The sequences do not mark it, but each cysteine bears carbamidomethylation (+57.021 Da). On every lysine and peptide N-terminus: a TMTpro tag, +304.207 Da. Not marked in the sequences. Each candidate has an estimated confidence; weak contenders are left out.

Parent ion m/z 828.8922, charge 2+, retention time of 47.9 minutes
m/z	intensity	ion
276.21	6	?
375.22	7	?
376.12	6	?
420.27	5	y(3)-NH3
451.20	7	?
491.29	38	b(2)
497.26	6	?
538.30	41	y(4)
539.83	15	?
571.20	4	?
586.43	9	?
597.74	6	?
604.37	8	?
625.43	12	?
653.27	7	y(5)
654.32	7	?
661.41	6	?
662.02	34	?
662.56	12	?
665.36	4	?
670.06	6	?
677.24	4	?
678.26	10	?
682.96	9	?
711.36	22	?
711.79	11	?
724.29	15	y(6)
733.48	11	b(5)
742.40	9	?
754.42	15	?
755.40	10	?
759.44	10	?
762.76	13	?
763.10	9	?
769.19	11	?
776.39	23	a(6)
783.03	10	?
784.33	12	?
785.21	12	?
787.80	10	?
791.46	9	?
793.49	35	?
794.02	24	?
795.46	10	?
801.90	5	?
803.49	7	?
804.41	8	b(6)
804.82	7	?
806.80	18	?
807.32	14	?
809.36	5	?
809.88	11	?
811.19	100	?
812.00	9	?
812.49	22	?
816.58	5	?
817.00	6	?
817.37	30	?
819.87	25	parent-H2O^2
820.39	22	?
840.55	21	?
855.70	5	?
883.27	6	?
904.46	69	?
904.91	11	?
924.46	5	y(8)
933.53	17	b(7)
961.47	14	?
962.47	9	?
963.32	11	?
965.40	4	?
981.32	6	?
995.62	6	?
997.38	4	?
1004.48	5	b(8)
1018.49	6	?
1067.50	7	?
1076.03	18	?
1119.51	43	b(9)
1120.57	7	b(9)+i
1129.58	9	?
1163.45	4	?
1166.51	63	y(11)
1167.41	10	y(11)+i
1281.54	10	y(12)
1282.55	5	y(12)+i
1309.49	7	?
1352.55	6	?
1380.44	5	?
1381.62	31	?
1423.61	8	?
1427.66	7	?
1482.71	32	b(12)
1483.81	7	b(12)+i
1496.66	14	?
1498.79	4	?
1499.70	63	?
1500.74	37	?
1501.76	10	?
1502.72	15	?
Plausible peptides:
* ADGNAAEADTFDR (0.99)
Formula: C62[13C]7H106N18[15N]2O27
Monoisotopic mass: 1655.7712 Da
Precursor mass error: -0.8 ppm
Bonds covered: 8 of 12
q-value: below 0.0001
Measured neutral mass: 1655.770 Da

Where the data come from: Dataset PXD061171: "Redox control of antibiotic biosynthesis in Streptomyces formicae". Species: Streptomyces formicae. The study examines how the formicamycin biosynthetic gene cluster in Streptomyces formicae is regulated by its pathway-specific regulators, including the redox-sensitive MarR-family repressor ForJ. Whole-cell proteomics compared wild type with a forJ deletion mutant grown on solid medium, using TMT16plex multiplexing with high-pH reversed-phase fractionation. Experimental condition: material: whole-cell biomass; medium: SFM agar; time: 5 days growth. The protease here was trypsin. The instrument in this experiment was Orbitrap Eclipse; ions were fragmented by CID. MS2 resolution: low (0.5 m/z tolerance).